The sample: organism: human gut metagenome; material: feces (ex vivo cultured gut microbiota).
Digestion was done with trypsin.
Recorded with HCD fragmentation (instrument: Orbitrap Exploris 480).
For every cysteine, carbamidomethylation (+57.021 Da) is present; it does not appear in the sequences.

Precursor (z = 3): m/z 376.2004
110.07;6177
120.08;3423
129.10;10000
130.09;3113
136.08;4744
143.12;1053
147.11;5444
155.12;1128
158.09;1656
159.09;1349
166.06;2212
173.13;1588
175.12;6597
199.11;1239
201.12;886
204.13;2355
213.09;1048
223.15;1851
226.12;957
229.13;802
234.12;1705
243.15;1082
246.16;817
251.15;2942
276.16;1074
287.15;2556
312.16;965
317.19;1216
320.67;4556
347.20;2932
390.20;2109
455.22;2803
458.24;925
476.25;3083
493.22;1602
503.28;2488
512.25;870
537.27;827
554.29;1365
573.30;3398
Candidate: KNPDVPETAR
ID confidence: 0.99
PTMs: none; Molecular formula: C47H79N15O17; Calculated monoisotopic mass: 1125.5778 Da; Cleavages seen: 7 of 9; Observed mass: 1125.579 Da; Stretches of unproven order: K1-N2, P3-D4
Fragment assignments: 158.09 -> y1-NH3; 175.12 -> y1; 226.12 -> b2-NH3; 229.13 -> y2-NH3; 243.15 -> b2; 246.16 -> y2; 287.15 -> y5 2+; 312.16 -> int. PDV; 347.20 -> y3; 455.22 -> b4; 458.24 -> y4-H2O; 476.25 -> y4; 537.27 -> b5-NH3; 554.29 -> b5; 573.30 -> y5